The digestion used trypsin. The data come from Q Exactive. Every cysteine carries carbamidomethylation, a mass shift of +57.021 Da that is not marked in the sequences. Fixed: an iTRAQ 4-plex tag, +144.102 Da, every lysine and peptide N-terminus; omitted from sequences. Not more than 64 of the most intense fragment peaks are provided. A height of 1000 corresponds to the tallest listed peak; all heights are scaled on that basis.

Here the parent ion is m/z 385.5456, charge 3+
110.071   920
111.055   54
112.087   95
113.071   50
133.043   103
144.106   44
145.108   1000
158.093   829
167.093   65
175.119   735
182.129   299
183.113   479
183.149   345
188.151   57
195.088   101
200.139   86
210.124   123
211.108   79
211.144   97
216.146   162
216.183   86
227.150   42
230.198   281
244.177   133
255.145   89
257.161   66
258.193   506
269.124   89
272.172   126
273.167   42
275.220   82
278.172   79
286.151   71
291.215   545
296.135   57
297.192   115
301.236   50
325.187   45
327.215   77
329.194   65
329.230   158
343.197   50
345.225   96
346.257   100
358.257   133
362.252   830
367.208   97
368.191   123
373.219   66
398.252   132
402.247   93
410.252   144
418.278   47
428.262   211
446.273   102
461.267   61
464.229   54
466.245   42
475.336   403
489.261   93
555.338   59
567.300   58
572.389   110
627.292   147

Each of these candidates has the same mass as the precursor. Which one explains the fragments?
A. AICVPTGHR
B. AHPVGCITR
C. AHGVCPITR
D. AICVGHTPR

D; AICVGHTPR. Per candidate, the matched b and y ions number 5 for A, 2 for B, 2 for C and 7 for D.

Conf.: very high, 99%
Fragment assignments: 175.12 (y1) | 272.17 (y2) | 373.22 (y3) | 567.30 (y5) | 216.15 (b1) | 329.23 (b2) | 489.26 (b3) | 158.09 (y1-NH3) | 255.15 (y2-NH3) | 188.15 (a1) | 301.24 (a2) | 461.27 (a3) | 296.14 (int. GHT) | 110.07 (immonium H) | 112.09 (immonium R-NH3) | 133.04 (immonium C(cam)) | 145.11 (tag ion)